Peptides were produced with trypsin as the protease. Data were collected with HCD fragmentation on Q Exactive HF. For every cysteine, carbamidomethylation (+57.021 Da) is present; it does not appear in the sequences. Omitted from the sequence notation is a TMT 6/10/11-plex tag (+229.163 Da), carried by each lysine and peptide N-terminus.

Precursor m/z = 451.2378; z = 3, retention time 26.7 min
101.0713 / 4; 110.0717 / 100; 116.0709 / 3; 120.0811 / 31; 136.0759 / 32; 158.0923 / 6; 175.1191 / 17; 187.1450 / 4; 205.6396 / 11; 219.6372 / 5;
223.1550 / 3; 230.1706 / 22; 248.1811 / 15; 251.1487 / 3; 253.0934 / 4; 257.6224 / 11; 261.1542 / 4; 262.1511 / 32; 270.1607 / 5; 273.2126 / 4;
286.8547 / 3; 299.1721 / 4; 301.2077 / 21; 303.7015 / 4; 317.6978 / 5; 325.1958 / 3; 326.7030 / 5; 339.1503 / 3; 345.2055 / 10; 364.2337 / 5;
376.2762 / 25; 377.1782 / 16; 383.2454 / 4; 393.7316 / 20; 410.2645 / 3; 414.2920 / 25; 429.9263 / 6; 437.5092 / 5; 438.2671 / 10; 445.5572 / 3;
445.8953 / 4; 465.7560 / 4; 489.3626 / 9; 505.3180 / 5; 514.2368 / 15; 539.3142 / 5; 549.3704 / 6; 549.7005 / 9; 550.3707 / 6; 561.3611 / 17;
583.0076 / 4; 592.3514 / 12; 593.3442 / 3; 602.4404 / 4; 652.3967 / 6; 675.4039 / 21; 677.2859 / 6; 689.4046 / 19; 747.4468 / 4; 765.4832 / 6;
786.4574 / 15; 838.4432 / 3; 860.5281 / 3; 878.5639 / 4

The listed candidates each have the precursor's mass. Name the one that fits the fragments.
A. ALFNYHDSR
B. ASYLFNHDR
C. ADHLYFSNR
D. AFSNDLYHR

A, that is, ALFNYHDSR. How many b and y ions does each candidate match? 10 for A, 2 for B, 2 for C and 2 for D.

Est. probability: 99%
Labelled peaks: 110.0717: imm(H), 120.0811: imm(F), 136.0759: imm(Y), 158.0923: y1-NH3, 175.1191: y1, 230.1706: whole tag, 253.0934: int(HD), 257.6224: y4(2+), 262.1511: y2, 273.2126: a1, 301.2077: b1, 339.1503: y5(2+), 377.1782: y3, 414.2920: b2, 445.5572: p-NH3(3+), 445.8953: p-NH3(3+) iso1, 514.2368: y4, 561.3611: b3, 675.4039: b4
Looks chimeric with: AHTLILHPPSEK (4+), giving 376.2762: y1, 438.2671: b2, 505.3180: y2, 539.3142: b3, 592.3514: y3, 652.3967: b4, 689.4046: y4, 765.4832: b5, 786.4574: y5, 878.5639: b6